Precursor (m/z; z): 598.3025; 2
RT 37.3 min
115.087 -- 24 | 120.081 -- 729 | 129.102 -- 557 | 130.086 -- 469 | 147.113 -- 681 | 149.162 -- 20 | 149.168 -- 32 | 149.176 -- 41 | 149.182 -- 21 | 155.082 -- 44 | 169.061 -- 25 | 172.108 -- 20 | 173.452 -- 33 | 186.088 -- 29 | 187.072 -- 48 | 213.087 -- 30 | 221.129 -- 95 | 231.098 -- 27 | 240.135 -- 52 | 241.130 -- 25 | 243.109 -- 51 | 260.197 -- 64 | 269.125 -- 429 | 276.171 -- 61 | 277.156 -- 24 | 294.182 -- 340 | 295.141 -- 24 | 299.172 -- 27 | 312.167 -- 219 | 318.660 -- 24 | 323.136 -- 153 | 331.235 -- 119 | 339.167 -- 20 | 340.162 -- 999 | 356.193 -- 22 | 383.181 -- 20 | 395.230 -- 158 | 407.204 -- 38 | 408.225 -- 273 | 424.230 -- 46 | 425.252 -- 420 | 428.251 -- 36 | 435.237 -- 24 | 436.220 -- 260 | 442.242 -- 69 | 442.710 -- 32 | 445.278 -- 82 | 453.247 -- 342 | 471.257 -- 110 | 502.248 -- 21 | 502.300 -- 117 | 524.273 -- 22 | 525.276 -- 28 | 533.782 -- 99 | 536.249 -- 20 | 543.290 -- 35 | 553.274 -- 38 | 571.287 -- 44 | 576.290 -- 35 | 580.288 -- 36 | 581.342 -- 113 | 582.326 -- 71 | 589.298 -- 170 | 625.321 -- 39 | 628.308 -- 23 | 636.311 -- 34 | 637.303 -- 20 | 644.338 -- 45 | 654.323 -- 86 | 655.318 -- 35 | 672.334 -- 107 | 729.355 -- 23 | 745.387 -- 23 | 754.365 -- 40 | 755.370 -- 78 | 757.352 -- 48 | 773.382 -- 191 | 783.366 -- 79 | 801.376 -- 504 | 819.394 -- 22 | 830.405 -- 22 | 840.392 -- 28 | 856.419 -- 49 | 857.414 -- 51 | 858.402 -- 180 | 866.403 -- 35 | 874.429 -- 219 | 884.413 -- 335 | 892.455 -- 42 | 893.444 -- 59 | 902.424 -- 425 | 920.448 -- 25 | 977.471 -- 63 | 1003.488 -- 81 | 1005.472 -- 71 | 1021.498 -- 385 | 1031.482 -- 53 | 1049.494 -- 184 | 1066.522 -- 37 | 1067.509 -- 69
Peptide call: EGVRETETFK
Confidence: 99%
Also possible: none close
Theoretical neutral mass: 1194.5881 Da; Error: +2.0 ppm; Explained intensity: 53%; Bond coverage: 8 of 9; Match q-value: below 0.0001; Organism: Fusobacterium nucleatum; Precursor neutral mass: 1194.590 Da
Ion assignments: imm(F) (120.081), y1-H2O (129.102), y1-NH3 (130.086), y1 (147.113), b2-H2O (169.061), b2 (187.072), internal-ET-H2O (213.087), internal-ET (231.098), y2-H2O (276.171), y2-NH3 (277.156), y2 (294.182), y3 (395.230), b4-H2O (424.230), b4 (442.242), b8-H2O^2 (442.710), y4 (524.273), y9^2 (533.782), a5 (543.290), b5-H2O (553.274), b5 (571.287), parent-H2O^2 (589.298), y5 (625.321), a6 (644.338), b6-H2O (654.323), b6 (672.334), y6 (754.365), a7 (773.382), b7-H2O (783.366), b7 (801.376), a8 (874.429), b8-H2O (884.413), y7-H2O (892.455), y7-NH3 (893.444), b8 (902.424), a9 (1021.498), b9-H2O (1031.482), b9 (1049.494)

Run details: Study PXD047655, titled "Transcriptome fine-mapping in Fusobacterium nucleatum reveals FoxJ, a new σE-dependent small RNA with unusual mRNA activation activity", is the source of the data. The sample under study is from Fusobacterium nucleatum subsp. nucleatum ATCC 23726. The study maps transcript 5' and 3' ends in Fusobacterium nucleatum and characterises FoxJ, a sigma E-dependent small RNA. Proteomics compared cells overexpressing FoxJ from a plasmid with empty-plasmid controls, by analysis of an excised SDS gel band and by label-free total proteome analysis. Sample details: strain: ATCC 23726; material: cells; genome: NZ_CP028109.1. Cleavage enzyme: trypsin. MS2 spectra: HCD, acquired on Orbitrap Fusion.